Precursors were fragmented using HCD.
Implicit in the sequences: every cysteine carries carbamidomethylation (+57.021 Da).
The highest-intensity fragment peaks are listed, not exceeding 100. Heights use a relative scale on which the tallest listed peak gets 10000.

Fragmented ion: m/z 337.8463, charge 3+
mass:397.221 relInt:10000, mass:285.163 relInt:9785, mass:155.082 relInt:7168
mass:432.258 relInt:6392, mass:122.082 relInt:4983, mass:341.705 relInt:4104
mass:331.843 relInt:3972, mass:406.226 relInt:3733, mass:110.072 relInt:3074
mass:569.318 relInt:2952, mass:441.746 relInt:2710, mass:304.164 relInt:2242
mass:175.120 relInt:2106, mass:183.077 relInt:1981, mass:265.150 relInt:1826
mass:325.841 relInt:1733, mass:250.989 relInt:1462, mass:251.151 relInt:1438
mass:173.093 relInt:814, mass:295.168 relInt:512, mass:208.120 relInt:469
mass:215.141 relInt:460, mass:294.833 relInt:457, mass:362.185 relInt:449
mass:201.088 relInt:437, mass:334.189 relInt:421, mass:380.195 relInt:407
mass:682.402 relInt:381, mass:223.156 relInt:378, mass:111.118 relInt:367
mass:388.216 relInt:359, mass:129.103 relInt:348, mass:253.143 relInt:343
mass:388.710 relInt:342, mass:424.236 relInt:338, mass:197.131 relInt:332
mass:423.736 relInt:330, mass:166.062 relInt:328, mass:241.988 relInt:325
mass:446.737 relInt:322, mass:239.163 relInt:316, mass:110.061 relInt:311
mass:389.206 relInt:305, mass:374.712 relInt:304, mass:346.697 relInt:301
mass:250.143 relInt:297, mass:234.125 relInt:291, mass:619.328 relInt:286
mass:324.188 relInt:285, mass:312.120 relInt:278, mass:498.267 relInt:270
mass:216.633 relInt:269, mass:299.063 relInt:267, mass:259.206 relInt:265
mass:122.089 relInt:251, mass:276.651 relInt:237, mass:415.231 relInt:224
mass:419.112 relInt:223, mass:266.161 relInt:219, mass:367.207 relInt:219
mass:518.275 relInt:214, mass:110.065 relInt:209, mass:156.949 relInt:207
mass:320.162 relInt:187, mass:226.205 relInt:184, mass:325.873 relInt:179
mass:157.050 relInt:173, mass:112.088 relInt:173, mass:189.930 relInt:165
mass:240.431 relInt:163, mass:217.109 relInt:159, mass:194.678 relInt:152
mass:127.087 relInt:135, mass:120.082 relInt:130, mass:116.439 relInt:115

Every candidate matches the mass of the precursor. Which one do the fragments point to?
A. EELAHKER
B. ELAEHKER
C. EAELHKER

Answer C: EAELHKER.

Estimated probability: 99%
Peak assignments:
| m/z | ion |
|---|---|
| 175.12 | y1 |
| 304.16 | y2 |
| 432.26 | y3 |
| 216.63 | y3^2 |
| 569.32 | y4 |
| 285.16 | y4^2 |
| 682.40 | y5 |
| 341.71 | y5^2 |
| 406.23 | y6^2 |
| 441.75 | y7^2 |
| 294.83 | y7^3 |
| 201.09 | b2 |
| 415.23 | y3-NH3 |
| 208.12 | y3-NH3^2 |
| 276.65 | y4-NH3^2 |
| 397.22 | y6-H2O^2 |
| 183.08 | b2-H2O |
| 312.12 | b3-H2O |
| 173.09 | a2 |
| 331.84 | parent-H2O^3 |
| 223.16 | LH-CO internal |
| 251.15 | LH internal |
| 266.16 | HK internal |
| 362.19 | ELH-H2O internal |
| 380.20 | ELH internal |
| 110.07 | Imm-H |
| 112.09 | Imm-R-NH3 |
| 295.17 | y7^3 M+1 |